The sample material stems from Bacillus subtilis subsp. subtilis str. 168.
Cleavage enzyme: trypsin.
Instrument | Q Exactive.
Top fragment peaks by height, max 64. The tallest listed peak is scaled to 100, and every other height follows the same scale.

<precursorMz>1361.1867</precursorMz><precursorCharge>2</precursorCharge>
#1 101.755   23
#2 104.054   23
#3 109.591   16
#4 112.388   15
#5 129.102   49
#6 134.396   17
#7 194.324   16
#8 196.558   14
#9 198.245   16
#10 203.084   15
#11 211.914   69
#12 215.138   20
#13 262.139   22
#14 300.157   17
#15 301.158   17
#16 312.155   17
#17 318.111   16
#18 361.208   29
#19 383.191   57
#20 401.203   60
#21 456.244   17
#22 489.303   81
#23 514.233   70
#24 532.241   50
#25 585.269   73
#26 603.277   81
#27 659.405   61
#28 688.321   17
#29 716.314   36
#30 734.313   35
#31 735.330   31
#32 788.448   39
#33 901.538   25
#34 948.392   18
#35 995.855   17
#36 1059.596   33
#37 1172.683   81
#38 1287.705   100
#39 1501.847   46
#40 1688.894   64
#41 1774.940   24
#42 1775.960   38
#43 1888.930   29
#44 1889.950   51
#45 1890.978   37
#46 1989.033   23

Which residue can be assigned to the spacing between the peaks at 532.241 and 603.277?
Subtraction gives 71.036, which matches the residue mass of alanine (A) (71.037).

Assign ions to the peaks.
104.05 immonium M, 129.10 y1-H2O, 203.08 int MA, 215.14 int LT, 262.14 y2, 300.16 b3, 361.21 y3, 383.19 b4-H2O, 401.20 b4, 489.30 y4, 514.23 b5-H2O, 532.24 b5, 585.27 b6-H2O, 603.28 b6, 659.41 y6, 716.31 b7-H2O, 734.31 b7, 788.45 y7, 901.54 y8, 1059.60 y10, 1172.68 y11, 1287.71 y12, 1501.85 y14, 1774.94 y17

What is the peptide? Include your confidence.
- ADLTMAMVNSGETIDLSAIEGIKVDK (99%)

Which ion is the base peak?
You are looking at y12 at m/z 1287.705, which corresponds to the last 12 residues (DLSAIEGIKVDK), charge 1+.